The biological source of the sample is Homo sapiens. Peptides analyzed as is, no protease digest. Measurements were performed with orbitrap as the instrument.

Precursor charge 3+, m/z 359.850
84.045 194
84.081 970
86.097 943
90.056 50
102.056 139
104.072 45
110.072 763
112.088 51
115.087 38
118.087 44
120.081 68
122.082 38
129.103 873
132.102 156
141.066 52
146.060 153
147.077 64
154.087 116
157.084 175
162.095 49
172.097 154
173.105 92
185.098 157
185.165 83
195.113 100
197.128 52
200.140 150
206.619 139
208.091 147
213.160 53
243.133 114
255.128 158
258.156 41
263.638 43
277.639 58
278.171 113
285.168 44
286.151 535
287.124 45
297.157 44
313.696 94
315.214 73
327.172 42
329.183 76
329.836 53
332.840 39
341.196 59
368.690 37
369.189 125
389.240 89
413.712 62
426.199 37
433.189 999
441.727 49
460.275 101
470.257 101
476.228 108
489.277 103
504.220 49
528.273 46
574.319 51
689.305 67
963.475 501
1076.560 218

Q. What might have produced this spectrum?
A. REM[Oxidation]ANAKEI
ID confidence: very high

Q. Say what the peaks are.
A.
- 433.189: b3
- 84.081: imm. K-NH3
- 86.097: imm. L/I
- 286.151: b2
- 84.045: imm. E-H2O
- 132.102: y1
- 208.091: b3-H2O²⁺
- 102.056: imm. E
- 369.189: b3-CH4SO
- 243.133: y2-H2O
- 476.228: a4
- 460.275: y4
- 389.240: y3
- 329.183: int. AKE
- 689.305: b6
- 574.319: y5
- 112.088: imm. R-NH3
- 504.220: b4
- 258.156: a2

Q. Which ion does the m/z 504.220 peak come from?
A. At m/z 504.220 the ion is b4, which denotes the first 4 residues (REMA), charge 1+.